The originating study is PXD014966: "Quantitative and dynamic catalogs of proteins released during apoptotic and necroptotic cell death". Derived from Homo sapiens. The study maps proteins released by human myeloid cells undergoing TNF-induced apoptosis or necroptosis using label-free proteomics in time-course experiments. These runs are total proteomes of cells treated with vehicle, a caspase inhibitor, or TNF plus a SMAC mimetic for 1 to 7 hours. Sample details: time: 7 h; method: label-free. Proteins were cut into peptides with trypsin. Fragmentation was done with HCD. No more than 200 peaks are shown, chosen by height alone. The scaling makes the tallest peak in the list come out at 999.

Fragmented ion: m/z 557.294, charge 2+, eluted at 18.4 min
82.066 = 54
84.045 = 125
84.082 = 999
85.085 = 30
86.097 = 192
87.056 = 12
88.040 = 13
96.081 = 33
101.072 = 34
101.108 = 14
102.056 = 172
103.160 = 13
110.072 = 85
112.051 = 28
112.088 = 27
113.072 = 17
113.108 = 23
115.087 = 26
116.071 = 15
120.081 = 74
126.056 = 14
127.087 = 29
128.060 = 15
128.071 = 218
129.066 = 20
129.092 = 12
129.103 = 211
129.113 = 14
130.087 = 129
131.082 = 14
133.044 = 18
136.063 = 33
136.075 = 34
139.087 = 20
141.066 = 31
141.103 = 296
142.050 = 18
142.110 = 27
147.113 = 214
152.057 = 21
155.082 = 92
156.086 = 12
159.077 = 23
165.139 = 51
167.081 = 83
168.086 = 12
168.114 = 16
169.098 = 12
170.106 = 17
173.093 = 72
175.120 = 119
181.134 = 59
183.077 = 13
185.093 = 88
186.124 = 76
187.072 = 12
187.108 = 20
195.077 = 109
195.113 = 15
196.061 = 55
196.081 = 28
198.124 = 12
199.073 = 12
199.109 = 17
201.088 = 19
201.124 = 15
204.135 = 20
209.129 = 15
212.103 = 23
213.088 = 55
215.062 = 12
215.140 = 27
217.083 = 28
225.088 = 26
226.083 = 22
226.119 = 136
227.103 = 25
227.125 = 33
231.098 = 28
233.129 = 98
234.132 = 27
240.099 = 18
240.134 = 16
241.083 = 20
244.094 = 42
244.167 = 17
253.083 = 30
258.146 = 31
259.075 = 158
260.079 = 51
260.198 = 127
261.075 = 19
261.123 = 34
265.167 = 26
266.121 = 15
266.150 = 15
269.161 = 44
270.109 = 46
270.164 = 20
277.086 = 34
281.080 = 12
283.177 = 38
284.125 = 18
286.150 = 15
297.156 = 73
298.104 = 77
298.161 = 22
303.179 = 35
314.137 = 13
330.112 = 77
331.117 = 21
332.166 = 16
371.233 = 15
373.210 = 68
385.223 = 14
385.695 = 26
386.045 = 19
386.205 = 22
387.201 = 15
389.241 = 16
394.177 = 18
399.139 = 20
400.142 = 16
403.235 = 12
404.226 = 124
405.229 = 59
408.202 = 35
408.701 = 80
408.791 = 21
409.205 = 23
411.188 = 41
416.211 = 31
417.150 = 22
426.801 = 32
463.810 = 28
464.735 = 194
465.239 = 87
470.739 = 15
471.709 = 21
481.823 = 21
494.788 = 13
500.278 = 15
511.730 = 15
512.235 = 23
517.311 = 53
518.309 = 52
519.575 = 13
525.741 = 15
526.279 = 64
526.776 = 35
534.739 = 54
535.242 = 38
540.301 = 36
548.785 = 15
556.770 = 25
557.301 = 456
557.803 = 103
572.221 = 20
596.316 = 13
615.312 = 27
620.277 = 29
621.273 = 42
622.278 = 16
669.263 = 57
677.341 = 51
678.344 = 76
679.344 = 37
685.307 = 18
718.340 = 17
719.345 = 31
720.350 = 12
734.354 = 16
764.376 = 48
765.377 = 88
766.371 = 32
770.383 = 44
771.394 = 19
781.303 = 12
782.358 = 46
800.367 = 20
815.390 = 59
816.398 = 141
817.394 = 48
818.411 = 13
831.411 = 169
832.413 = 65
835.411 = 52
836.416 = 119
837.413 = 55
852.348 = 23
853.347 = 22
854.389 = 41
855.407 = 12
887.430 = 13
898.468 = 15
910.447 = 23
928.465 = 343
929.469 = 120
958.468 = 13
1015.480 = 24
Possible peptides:
  [+57.0215]-KPPTDEELK (leaning, 80%)
  K[+57.0215]PPTDEELK (doubtful, 10%)
Source protein: Protein DEK (DEK, P35659)
Species: Homo sapiens
Precursor neutral mass: 1112.573 Da
Fragment annotation for the leading candidate: 84.045 Imm-E-H2O, 84.082 Imm-K-NH3, 85.085 Imm-K-NH3 13C, 86.097 Imm-L/I, 88.040 Imm-D, 101.108 Imm-K, 102.056 Imm-E, 129.103 y1-H2O, 130.087 y1-NH3, 147.113 y1, 186.124 b1, 260.198 y2, 265.167 b2-H2O, 266.150 b2-NH3, 283.177 b2, 314.137 internal PTD, 371.233 y3-H2O, 389.241 y3, 411.188 internal PPTD, 416.211 y7 2+, 464.735 y8 2+, 465.239 y8 2+ 13C, 500.278 y4-H2O, 548.785 precursor-NH3 2+, 572.221 internal PTDEE, 685.307 internal PTDEEL, 734.354 y6, 831.411 y7, 832.413 y7 13C, 854.389 b7, 910.447 y8-H2O, 928.465 y8, 929.469 y8 13C